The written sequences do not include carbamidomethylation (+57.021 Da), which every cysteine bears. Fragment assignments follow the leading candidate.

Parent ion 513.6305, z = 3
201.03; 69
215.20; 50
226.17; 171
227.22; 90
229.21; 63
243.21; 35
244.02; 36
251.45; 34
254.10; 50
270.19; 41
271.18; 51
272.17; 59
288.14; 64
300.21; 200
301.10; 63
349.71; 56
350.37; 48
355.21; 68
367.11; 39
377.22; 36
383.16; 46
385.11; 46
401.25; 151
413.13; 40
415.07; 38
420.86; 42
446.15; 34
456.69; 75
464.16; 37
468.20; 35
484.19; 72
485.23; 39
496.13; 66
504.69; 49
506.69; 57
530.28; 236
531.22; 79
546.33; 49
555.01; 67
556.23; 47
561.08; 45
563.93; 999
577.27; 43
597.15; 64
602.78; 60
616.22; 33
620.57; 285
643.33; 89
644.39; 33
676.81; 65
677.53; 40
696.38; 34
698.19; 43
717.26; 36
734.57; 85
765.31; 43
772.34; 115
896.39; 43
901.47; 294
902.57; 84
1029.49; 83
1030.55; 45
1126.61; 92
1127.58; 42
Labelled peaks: 270.19 [y2-H2O+], 272.17 [a3+], 288.14 [y2+], 300.21 [b3+], 401.25 [y3+], 413.13 [b4+], 530.28 [y4+], 531.22 [y4+ iso1], 563.93 [y9++], 620.57 [y10++], 643.33 [y5+], 644.39 [y5+ iso1], 734.57 [y12++], 772.34 [y6+], 896.39 [b8+], 901.47 [y7+], 902.57 [y7+ iso1], 1029.49 [y8+], 1030.55 [y8+ iso1], 1126.61 [y9+], 1127.58 [y9+ iso1]
Plausible peptides:
  ADILPKEEIEIIR	99%
Chemical formula: C69H119N17O22
Calculated mass: 1537.8716 Da
Backbone bonds with an ion: 10 of 12
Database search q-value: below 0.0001
From protein: Probable licABCH operon regulator (licR, P46321)
Protein positions: 182-194
Protein's organism: Bacillus subtilis
Residues whose order the peaks leave open: D2-I3, I12-R13

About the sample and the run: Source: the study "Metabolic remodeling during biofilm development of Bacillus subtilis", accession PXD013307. The sample was prepared from Bacillus subtilis subsp. subtilis NCIB 3610 = ATCC 6051 = DSM 10. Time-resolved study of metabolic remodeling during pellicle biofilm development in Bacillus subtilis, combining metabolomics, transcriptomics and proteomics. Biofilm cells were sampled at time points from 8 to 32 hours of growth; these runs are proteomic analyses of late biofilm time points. Sample conditions: strain: NCIB 3610; material: pellicle biofilm cells; time: 32 h. Protease for the digest: trypsin. Fragmentation type: HCD. Fragment m/z values are accurate only to about 0.5.